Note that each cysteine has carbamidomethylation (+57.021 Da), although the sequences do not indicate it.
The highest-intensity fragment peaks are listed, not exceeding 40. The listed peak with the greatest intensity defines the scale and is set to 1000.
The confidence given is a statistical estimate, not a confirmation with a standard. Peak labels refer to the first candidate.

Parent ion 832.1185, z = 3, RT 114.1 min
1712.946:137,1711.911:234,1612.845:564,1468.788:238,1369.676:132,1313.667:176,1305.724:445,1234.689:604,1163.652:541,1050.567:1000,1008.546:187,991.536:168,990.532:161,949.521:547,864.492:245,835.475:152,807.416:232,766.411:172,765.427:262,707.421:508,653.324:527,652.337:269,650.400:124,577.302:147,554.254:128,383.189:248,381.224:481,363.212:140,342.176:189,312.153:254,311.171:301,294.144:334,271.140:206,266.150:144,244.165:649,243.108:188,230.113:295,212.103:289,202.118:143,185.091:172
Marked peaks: 244.165 = y2 +PK, 381.224 = y3 +H, 650.400 = y6 +GLV, 707.421 = y7 +G, 835.475 = y8 +Q, 949.521 = y9 +N, 1050.567 = y10 +T, 1163.652 = y11 +L, 1234.689 = y12 +A, 1305.724 = y13 +A, 1468.788 = y14 +Y, 1612.845 = y16 +GS, 1711.911 = y17 +V, 230.113 = b2 +QT, 363.212 = y3-H2O, 212.103 = b2-H2O, 311.171 = b3-H2O, 312.153 = b3-NH3, 383.189 = b4-NH3, 554.254 = b6-NH3, 652.337 = b7-H2O, 653.324 = b7-NH3, 765.427 = b8-H2O, 766.411 = b8-NH3, 864.492 = b9-H2O, 1008.546 = b11-H2O, 202.118 = a2, 243.108 = NQ internal, 271.140 = GNV internal, 342.176 = VAGN internal
Best hit: QTVAGNVLVGSYAALTNQGGLVHPK
Chance of being right: 99%
PTMs: none
Backbone bonds with an ion: 14 of 24
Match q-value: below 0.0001
Source protein: Eukaryotic translation initiation factor 6 (EIF6, A8HUE0)
Location: 140-164

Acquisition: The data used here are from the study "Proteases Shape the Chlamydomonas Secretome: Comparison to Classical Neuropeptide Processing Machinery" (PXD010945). Sample source (organism): Chlamydomonas reinhardtii. The sample: material: soluble secretome of mating gametes; extract: SDS-PAGE gel slice, tryptic digest. The proteins underwent trypsin digestion. The measurements were made on Orbitrap Fusion.